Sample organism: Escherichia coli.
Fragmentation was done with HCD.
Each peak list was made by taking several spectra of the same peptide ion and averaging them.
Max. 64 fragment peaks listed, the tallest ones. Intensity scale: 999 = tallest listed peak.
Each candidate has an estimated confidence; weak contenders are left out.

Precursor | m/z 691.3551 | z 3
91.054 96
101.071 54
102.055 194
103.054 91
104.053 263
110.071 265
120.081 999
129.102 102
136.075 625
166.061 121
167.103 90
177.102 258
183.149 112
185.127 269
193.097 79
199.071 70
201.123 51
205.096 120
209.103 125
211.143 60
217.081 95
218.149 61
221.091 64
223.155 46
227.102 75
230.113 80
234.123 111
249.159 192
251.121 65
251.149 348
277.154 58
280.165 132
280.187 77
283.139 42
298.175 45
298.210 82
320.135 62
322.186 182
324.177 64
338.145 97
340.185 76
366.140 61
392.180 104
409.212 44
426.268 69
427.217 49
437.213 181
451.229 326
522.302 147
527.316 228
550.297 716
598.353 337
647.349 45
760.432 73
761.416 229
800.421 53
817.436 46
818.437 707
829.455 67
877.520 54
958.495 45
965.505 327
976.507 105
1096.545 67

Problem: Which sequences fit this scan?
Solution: IHAEVPLSEMFGYATQLR[Label:13C(6)15N(4)]
Posterior probability: 99%

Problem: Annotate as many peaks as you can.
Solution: Q immonium 101.071 | E immonium 102.055 | M immonium 104.053 | H immonium 110.071 | F immonium 120.081 | Y immonium 136.075 | int(FG-CO) 177.102 | int(PL-CO) 183.149 | y1 185.127 | int(GY-CO) 193.097 | int(SE-H2O) 199.071 | int(LS) 201.123 | int(FG) 205.096 | int(HA) 209.103 | int(PL) 211.143 | int(SE) 217.081 | int(GY) 221.091 | a2 223.155 | int(TQ) 230.113 | b2 251.149 | int(PLS-H2O) 280.165 | int(PLS) 298.175 | y2 298.210 | int(HAE-H2O) 320.135 | b3 322.186 | b6++ 324.177 | int(HAE) 338.145 | y3 426.268 | int(PLSE) 427.217 | int(HAEV) 437.213 | b4 451.229 | a5 522.302 | y4 527.316 | b5 550.297 | y5 598.353 | b6 647.349 | b7 760.432 | y6 761.416 | y7-H2O 800.421 | y7 818.437 | b8-H2O 829.455 | b9-H2O 958.495 | y8 965.505 | b9 976.507 | y9 1096.545

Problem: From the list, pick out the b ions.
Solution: b2, b3, b4, b5, b6, b7 and b9.

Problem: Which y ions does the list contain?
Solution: y1, y2, y3, y4, y5, y6, y7, y8 and y9.

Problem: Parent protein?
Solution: Elongation factor G (fusA, P0A6M8), residues 654 to 671.

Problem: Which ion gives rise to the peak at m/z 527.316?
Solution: At m/z 527.316 the ion is y4, which denotes the last 4 residues (TQLR), charge 1+.